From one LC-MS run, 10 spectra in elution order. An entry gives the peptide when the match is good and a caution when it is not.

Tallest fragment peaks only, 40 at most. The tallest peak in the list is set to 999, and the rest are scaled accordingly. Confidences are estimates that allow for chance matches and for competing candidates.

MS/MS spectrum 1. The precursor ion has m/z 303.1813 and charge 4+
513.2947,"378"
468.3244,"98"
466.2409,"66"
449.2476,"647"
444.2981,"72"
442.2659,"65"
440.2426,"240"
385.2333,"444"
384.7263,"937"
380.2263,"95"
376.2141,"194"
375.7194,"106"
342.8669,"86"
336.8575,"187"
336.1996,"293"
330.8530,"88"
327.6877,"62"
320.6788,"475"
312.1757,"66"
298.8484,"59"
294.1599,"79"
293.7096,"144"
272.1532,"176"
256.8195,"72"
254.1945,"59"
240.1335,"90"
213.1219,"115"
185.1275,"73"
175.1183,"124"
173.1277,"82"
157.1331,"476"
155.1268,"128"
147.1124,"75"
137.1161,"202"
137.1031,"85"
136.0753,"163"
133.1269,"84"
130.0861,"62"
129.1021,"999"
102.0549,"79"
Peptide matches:
1. ALKEPPRDRK: 0.99
Modifications: none | Cleavages seen: 6 of 9 | Observed mass: 1208.696 Da
Fragment ions: {"y1+": 147.1124, "y5++": 336.1996, "y6++": 384.7263, "y6+++": 256.8195, "y7++": 449.2476, "y8++": 513.2947, "y9+++": 380.2263, "b2+": 185.1275, "b4+": 442.2659, "y1-H2O+": 129.1021, "y1-NH3+": 130.0861, "y5-NH3++": 327.6877, "y6-H2O++": 375.7194, "y6-NH3++": 376.2141, "y7-H2O++": 440.2426, "b4-NH3++": 213.1219, "a2+": 157.1331, "int(PPRD)": 466.2409, "Imm-E": 102.0549}

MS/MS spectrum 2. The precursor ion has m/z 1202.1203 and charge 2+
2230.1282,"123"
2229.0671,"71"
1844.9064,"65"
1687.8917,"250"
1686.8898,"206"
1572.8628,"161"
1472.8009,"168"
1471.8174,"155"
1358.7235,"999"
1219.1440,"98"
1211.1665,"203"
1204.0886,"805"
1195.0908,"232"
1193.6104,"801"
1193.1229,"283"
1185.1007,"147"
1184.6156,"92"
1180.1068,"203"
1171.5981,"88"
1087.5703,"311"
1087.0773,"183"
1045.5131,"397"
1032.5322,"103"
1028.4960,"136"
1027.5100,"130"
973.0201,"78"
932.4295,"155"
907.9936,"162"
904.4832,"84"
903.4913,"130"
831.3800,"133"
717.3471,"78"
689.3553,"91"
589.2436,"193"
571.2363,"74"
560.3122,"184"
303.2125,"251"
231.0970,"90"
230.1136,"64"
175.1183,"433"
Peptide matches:
1. TETQEKNTLPTKETIEQEKR: 0.99
Modifications: none | Cleavages seen: 12 of 19 | Observed mass: 2402.226 Da
Fragment ions: {"y1+": 175.1183, "y2+": 303.2125, "y4+": 560.3122, "y5+": 689.3553, "y7+": 903.4913, "y8+": 1032.5322, "y11+": 1358.7235, "y12+": 1471.8174, "y13+": 1572.8628, "y14+": 1686.8898, "y15++": 907.9936, "y18++": 1087.0773, "b2+": 231.0970, "b5+": 589.2436, "b6+": 717.3471, "b7+": 831.3800, "b8+": 932.4295, "b9+": 1045.5131, "b5-H2O+": 571.2363, "b9-H2O+": 1027.5100, "b9-NH3+": 1028.4960, "p-H2O++": 1193.1229, "p-NH3++": 1193.6104, "int(TQ)": 230.1136, "y18++ isotope": 1087.5703, "y14+ isotope": 1687.8917}

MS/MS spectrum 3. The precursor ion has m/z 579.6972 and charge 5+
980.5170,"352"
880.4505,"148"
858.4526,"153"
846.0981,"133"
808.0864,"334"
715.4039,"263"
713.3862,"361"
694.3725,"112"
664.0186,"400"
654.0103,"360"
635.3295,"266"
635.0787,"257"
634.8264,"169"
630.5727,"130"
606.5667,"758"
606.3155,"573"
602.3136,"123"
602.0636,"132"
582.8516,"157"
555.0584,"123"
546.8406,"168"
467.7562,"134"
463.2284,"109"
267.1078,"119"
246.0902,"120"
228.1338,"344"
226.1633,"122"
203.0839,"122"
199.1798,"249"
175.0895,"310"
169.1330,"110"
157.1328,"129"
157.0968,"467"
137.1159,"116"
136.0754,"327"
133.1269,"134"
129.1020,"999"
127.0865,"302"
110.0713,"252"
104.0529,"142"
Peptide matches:
1. GVAMNPVEHPFGGGN[+0.9840]HQHIGKPSTIRR: 0.80
2. GVAMNPVEHPFGGGNHQ[+0.9840]HIGKPSTIRR: 0.05
Observed mass: 2893.450 Da
Fragment ions (top candidate): {"y10++": 582.8516, "y12++": 715.4039, "y16++": 858.4526, "y18++": 980.5170, "y18+++": 654.0103, "y22+++": 808.0864, "y23+++": 846.0981, "b2+": 157.0968, "b3+": 228.1338, "a2+": 129.1020, "int(PVEH)": 463.2284, "Imm-M": 104.0529, "Imm-H": 110.0713}

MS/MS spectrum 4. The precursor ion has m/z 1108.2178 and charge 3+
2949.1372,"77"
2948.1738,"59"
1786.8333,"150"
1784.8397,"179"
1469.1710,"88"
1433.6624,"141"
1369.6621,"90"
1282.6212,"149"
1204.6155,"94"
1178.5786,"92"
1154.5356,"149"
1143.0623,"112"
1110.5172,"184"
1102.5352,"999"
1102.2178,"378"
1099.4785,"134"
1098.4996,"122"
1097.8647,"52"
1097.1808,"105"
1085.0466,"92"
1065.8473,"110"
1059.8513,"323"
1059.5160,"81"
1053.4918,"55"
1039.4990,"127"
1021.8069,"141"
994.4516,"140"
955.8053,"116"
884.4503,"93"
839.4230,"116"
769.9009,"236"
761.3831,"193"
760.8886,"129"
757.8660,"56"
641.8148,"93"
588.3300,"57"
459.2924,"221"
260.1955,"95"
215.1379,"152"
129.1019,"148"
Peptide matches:
1. ELTDEEAERLQLEIDQKKDAENHEAQLK: 0.90
Modifications: none | Cleavages seen: 8 of 27 | Observed mass: 3321.632 Da
Fragment ions: {"y2+": 260.1955, "y4+": 459.2924, "y5+": 588.3300, "y7+": 839.4230, "y9+": 1039.4990, "y10+": 1154.5356, "y11+": 1282.6212, "y11++": 641.8148, "y13++": 769.9009, "b15+": 1784.8397, "b18++": 1085.0466, "y1-H2O+": 129.1019, "y13-H2O++": 760.8886, "y13-NH3++": 761.3831, "a2+": 215.1379, "p-H2O+++": 1102.2178, "p-NH3+++": 1102.5352}

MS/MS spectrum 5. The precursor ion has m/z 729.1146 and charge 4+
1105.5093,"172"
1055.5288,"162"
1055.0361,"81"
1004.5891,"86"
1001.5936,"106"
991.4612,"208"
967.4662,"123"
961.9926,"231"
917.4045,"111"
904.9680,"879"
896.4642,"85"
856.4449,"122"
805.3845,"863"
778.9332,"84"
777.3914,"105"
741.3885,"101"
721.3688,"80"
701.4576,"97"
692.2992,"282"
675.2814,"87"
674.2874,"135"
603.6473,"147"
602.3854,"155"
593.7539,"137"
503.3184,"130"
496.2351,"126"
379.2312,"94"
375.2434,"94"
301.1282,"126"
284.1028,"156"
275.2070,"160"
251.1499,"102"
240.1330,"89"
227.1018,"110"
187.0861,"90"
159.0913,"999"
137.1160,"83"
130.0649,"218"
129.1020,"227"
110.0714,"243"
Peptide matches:
1. M[+15.9949]RGETTLWNPGC[+57.0215]DHAGIATQVVVEKK: 0.90
Modifications: oxidation on M1 and carbamidomethylation on C12 | Cleavages seen: 10 of 25 | Observed mass: 2912.429 Da
Fragment ions: {"y2+": 275.2070, "y4+": 503.3184, "y5+": 602.3854, "y6+": 701.4576, "y9+": 1001.5936, "y16++": 856.4449, "y17++": 904.9680, "y17+++": 603.6473, "y18++": 961.9926, "y19++": 1055.0361, "y20+++": 741.3885, "b6+": 692.2992, "b7+": 805.3845, "b8+": 991.4612, "b8++": 496.2351, "b9+": 1105.5093, "y1-H2O+": 129.1020, "y17-NH3++": 896.4642, "b6-H2O+": 674.2874, "b6-NH3+": 675.2814, "a7+": 777.3914, "int(WN)": 301.1282, "Imm-H": 110.0714, "Imm-W": 159.0913, "y19++ isotope": 1055.5288}

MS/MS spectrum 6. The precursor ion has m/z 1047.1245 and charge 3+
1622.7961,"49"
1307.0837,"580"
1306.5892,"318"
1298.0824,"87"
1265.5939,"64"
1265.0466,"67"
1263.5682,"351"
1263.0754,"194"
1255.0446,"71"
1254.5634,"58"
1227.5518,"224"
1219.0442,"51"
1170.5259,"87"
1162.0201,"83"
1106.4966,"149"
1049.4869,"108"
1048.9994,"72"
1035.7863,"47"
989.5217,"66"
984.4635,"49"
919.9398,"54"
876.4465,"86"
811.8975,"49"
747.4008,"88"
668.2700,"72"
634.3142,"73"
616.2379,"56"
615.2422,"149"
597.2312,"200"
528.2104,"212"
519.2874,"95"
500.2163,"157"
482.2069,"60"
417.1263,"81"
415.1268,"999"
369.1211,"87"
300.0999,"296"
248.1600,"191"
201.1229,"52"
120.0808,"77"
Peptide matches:
1. [-17.0265]-QGMDLSANQDEETDQETFQLEIDRDTK: 0.99
Modifications: cyclisation to pyroglutamate on the N-terminus | Cleavages seen: 16 of 26 | Observed mass: 3138.352 Da
Fragment ions: {"y2+": 248.1600, "y4+": 519.2874, "y5+": 634.3142, "y6+": 747.4008, "y7+": 876.4465, "y8+": 989.5217, "y13+": 1622.7961, "y13++": 811.8975, "y15++": 919.9398, "y16++": 984.4635, "y18++": 1106.4966, "y19++": 1170.5259, "y20++": 1227.5518, "y21++": 1263.0754, "y22++": 1306.5892, "b3+": 300.0999, "b4+": 415.1268, "b5+": 528.2104, "b6+": 615.2422, "y19-NH3++": 1162.0201, "y20-NH3++": 1219.0442, "y21-NH3++": 1254.5634, "y22-NH3++": 1298.0824, "b6-H2O+": 597.2312, "b7-H2O+": 668.2700, "a5+": 500.2163, "int(LS)": 201.1229, "Imm-F": 120.0808, "y21++ isotope": 1263.5682, "y22++ isotope": 1307.0837}

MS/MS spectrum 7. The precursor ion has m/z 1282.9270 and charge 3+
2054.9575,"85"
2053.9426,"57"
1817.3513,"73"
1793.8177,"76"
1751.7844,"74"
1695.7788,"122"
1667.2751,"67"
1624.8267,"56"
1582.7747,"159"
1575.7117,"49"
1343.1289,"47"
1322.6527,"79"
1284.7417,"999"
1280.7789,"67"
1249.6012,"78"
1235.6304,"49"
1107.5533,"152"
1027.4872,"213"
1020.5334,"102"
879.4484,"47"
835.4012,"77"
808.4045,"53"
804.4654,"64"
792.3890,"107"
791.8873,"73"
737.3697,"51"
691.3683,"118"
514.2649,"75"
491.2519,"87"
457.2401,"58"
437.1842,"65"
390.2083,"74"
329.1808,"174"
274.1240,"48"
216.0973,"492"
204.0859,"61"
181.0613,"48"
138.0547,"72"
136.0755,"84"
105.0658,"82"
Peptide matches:
1. SQLQGPSSSEYWKEWPSAESPYSQSSELSLTGASR: 0.90
Modifications: none | Cleavages seen: 15 of 34 | Observed mass: 3845.759 Da
Fragment ions: {"y4+": 390.2083, "y5+": 491.2519, "y7+": 691.3683, "y8+": 804.4654, "y10+": 1020.5334, "y11+": 1107.5533, "y12+": 1235.6304, "y13+": 1322.6527, "y15+": 1582.7747, "y15++": 791.8873, "y16++": 835.4012, "y20+": 2053.9426, "y20++": 1027.4872, "y30++": 1667.2751, "y31++": 1695.7788, "b2+": 216.0973, "b3+": 329.1808, "b4+": 457.2401, "b5+": 514.2649, "b15+": 1793.8177, "Imm-Y": 136.0755, "y15++ isotope": 792.3890, "y20+ isotope": 2054.9575}

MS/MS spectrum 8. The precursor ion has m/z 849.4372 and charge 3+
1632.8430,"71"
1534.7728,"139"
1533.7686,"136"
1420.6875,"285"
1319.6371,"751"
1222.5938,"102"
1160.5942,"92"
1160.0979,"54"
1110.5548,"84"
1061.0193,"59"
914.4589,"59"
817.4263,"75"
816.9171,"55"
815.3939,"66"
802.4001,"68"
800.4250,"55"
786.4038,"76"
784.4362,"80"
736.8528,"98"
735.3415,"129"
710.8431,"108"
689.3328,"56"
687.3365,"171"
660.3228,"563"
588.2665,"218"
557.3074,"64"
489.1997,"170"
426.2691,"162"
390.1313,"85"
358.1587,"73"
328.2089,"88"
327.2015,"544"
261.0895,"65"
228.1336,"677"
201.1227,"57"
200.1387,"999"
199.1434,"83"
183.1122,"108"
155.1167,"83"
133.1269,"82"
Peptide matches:
1. NIVVMEEVVITPPYQVENC[+57.0215]KGK: 0.99
Modifications: carbamidomethylation on C19 | Cleavages seen: 11 of 21 | Observed mass: 2545.290 Da
Fragment ions: {"y6+": 735.3415, "y10+": 1222.5938, "y11+": 1319.6371, "y11++": 660.3228, "y12+": 1420.6875, "y12++": 710.8431, "y13+": 1533.7686, "y14+": 1632.8430, "y14++": 816.9171, "y18++": 1061.0193, "y19++": 1110.5548, "y20++": 1160.0979, "b2+": 228.1336, "b3+": 327.2015, "b4+": 426.2691, "b5+": 557.3074, "b7+": 815.3939, "b8+": 914.4589, "a2+": 200.1387, "int(VV)": 199.1434, "int(ME)": 261.0895, "int(EEV)": 358.1587, "int(MEE)": 390.1313, "int(VMEE)": 489.1997, "y20++ isotope": 1160.5942, "y13+ isotope": 1534.7728}

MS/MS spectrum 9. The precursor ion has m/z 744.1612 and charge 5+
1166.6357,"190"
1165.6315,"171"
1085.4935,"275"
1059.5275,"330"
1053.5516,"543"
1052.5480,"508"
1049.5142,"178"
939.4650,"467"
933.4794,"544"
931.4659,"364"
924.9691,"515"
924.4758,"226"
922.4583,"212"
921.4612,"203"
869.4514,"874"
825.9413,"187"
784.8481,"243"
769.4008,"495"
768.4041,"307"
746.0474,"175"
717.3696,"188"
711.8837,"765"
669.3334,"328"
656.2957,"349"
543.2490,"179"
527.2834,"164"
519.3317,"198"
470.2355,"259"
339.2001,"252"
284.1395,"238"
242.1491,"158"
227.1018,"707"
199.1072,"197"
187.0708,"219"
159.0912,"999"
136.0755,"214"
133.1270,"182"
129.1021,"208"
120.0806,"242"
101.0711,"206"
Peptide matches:
1. EGAPEPASC[+57.0215]VKETPDPWQSLDPFDSLESKPFKK: 0.90
Modifications: carbamidomethylation on C9 | Cleavages seen: 8 of 32 | Observed mass: 3715.770 Da
Fragment ions: {"y4+": 519.3317, "y12++": 711.8837, "y13++": 769.4008, "y14++": 825.9413, "y15++": 869.4514, "y16++": 933.4794, "b2+": 187.0708, "b15++": 784.8481, "y1-H2O+": 129.1021, "y16-H2O++": 924.4758, "y16-NH3++": 924.9691, "int(TP)": 199.1072, "int(PE)": 227.1018, "int(PW)": 284.1395, "Imm-Q": 101.0711, "Imm-F": 120.0806, "Imm-W": 159.0912}

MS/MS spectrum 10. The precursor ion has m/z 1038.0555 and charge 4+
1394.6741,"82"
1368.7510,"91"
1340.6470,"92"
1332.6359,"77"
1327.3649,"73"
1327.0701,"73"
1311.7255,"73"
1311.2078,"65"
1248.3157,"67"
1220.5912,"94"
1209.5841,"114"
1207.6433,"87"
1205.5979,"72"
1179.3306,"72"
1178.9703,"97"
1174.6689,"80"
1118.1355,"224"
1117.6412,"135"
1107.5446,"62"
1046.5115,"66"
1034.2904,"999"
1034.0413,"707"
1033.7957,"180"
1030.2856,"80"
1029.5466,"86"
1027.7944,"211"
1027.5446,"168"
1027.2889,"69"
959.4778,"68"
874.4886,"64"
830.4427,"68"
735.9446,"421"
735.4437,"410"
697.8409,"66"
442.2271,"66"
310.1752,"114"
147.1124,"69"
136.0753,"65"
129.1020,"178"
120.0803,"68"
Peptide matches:
1. [+43.0058]-KDGNASGTTLLEALDC[+57.0215]ILPPTRPTDKPLRLPLQDVYK: 0.55
2. K[+43.0058]DGNASGTTLLEALDC[+57.0215]ILPPTRPTDKPLRLPLQDVYK: 0.05
Observed mass: 4148.193 Da
Fragment ions (top candidate): {"y1+": 147.1124, "y2+": 310.1752, "y12++": 735.4437, "y19++": 1117.6412, "y32+++": 1207.6433, "b25++": 1340.6470, "y1-H2O+": 129.1020, "b20-H2O++": 1046.5115, "p-NH3++++": 1033.7957, "int(PTDK)": 442.2271, "Imm-Y": 136.0753, "y12++ isotope": 735.9446, "p-NH3++++ isotope": 1034.0413, "p-NH3++++ 2nd isotope": 1034.2904, "y19++ isotope": 1118.1355}

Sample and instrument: The specimen is from Homo sapiens. Recorded for this sample: extract: whole proteome; method: triplex SILAC (light/medium/heavy), basic reversed-phase fractionation, Q Exactive; silac mix: light lenalidomide 1 uM, medium lenalidomide 10 uM, heavy DMSO; fraction: 10. Digestion protease: trypsin. These are HCD spectra.